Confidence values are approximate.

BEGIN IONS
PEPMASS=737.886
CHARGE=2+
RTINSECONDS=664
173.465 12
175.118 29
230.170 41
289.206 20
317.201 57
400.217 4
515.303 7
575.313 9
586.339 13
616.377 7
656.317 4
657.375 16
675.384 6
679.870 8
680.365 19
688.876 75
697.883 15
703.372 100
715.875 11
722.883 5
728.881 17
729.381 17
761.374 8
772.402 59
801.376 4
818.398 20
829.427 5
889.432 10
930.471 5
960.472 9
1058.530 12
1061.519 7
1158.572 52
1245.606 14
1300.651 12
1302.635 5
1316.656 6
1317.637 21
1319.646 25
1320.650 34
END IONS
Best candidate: (+229.16)-SPTAADGTQLER
Posterior probability: 99%
Close rivals: none
Molecular formula: C58[13C]4H104N17[15N]O23
Intensity explained: 64%
Cleavages seen: 10 of 11
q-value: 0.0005
Observed mass: 1473.757 Da
Fragment matches: y1 175.118 | y6 703.372 | y7 818.398 | y8 889.432 | y9 960.472 | y10 1061.519 | y11 1158.572 | b1 317.201 | b3 515.303 | b4 586.339 | b5 657.375 | b6 772.402 | b7 829.427 | b8 930.471 | b9 1058.530 | b11 1300.651 | y3-NH3 400.217 | y7-NH3 801.376 | a1 289.206 | parent-H2O++ 728.881 | cleaved tag 230.170 | parent-H2O++ M+1 729.381

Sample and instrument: Biological source: Thermochaetoides thermophila. Sample conditions: strain: CGMCC 3.17990; material: mycelium; medium: CCM medium; time: 3 days growth; temperature: 30, 50 and 55 °C mixed in one TMT set; fraction: 5. The proteins had been digested by trypsin. Fragment spectra were generated by HCD and measured on Q Exactive Plus.